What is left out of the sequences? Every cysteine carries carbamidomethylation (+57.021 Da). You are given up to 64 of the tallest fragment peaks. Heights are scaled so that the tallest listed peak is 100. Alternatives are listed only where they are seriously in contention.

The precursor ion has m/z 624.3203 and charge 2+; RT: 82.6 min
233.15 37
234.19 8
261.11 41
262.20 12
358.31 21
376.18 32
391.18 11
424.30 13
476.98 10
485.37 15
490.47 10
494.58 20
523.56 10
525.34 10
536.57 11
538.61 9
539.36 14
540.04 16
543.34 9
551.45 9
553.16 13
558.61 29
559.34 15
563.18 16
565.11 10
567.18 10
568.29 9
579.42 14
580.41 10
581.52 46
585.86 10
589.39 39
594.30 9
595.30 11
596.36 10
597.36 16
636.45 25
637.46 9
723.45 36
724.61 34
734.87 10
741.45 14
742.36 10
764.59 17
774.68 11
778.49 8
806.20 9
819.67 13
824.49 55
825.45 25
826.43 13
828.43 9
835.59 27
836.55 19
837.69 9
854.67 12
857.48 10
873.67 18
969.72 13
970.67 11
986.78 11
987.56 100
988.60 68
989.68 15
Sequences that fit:
- LFYTSFIN(deam)GGK - weak, 60%
- something else - weak, 40%
Observed mass: 1246.626 Da
Peak annotations:
233.15 37 a2
234.19 8 unknown
261.11 41 y3 or b2
262.20 12 unknown
358.31 21 unknown
376.18 32 y4
391.18 11 unknown
424.30 13 b3
476.98 10 unknown
485.37 15 unknown
490.47 10 unknown
494.58 20 unknown
523.56 10 unknown
525.34 10 b4
536.57 11 unknown
538.61 9 unknown
539.36 14 unknown
540.04 16 unknown
543.34 9 unknown
551.45 9 unknown
553.16 13 unknown
558.61 29 unknown
559.34 15 unknown
563.18 16 unknown
565.11 10 unknown
567.18 10 unknown
568.29 9 unknown
579.42 14 unknown
580.41 10 unknown
581.52 46 unknown
585.86 10 unknown
589.39 39 unknown
594.30 9 b5-H2O
595.30 11 unknown
596.36 10 unknown
597.36 16 unknown
636.45 25 y6
637.46 9 y6 isotope
723.45 36 y7
724.61 34 unknown
734.87 10 unknown
741.45 14 b6-H2O
742.36 10 unknown
764.59 17 unknown
774.68 11 unknown
778.49 8 unknown
806.20 9 unknown
819.67 13 unknown
824.49 55 y8
825.45 25 y8 isotope
826.43 13 unknown
828.43 9 unknown
835.59 27 unknown
836.55 19 unknown
837.69 9 unknown
854.67 12 unknown
857.48 10 unknown
873.67 18 unknown
969.72 13 unknown
970.67 11 unknown
986.78 11 unknown
987.56 100 y9
988.60 68 y9 isotope
989.68 15 unknown

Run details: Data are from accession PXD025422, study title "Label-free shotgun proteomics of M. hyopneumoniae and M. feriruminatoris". Organisms in this study: Mesomycoplasma hyopneumoniae 232 and Mycoplasma feriruminatoris. Conditions of this sample: strain: 232; material: cells; medium: Hayflick medium without glucose with 0.5% sodium pyruvate; time: 48 h growth. Peptides were produced with trypsin as the protease. Recorded with CID fragmentation (instrument: LTQ Orbitrap Velos). Fragment tolerance: 0.5 m/z.